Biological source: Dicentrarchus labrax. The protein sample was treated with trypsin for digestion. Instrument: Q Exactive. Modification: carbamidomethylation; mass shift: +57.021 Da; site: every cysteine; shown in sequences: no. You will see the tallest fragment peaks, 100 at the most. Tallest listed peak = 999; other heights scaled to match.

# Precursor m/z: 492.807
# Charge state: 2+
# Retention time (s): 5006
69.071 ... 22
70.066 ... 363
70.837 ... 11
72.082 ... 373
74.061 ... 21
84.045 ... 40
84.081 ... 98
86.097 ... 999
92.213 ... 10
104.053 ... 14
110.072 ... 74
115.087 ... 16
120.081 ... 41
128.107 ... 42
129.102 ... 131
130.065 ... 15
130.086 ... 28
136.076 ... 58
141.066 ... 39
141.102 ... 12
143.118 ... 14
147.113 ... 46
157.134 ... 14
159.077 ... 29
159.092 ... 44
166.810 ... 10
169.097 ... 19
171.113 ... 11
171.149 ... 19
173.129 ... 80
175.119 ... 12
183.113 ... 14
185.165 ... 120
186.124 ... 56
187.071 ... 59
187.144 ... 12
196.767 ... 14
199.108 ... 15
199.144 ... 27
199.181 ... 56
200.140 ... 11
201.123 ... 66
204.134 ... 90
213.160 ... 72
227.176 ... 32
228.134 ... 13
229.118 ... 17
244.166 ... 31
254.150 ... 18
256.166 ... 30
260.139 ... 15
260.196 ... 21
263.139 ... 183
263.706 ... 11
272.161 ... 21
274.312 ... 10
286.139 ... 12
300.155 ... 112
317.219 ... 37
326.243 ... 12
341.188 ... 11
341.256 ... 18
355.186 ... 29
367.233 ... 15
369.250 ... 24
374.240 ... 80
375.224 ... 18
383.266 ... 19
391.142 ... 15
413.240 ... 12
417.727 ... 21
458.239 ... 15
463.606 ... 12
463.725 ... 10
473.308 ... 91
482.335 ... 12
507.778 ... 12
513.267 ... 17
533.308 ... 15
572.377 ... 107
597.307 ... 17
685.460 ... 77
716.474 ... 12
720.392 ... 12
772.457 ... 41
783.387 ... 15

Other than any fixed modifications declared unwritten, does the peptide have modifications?
No, there is none to report.

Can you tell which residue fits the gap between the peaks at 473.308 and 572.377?
Gap: 99.069 | Match: valine (V) | Residue mass: 99.068

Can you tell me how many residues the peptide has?
10 residues long.

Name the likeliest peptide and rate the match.
ADILVVGIGK (prob. 99%)

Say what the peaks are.
y1 147.113 | y2 204.134 | y3 317.219 | y4 374.240 | y5 473.308 | y6 572.377 | y7 685.460 | b2 187.071 | b3 300.155 | b4 413.240 | y1-H2O 129.102 | y1-NH3 130.086 | y2-H2O 186.124 | a2 159.077 | a3 272.161 | internal GI-CO 143.118 | internal GI 171.113 | internal VV-CO 171.149 | internal LV-CO 185.165 | internal VV 199.144 | internal IL-CO 199.181 | internal DI-CO 201.123 | internal LV 213.160 | internal IL 227.176 | internal GIG 228.134 | internal DI 229.118 | internal VVG 256.166 | internal ILV 326.243 | internal LVVG 369.250 | imm. V 72.082 | imm. K-NH3 84.081 | imm. L/I 86.097

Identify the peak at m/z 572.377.
It is y6 at m/z 572.377: the last 6 residues (VVGIGK), charge 1+.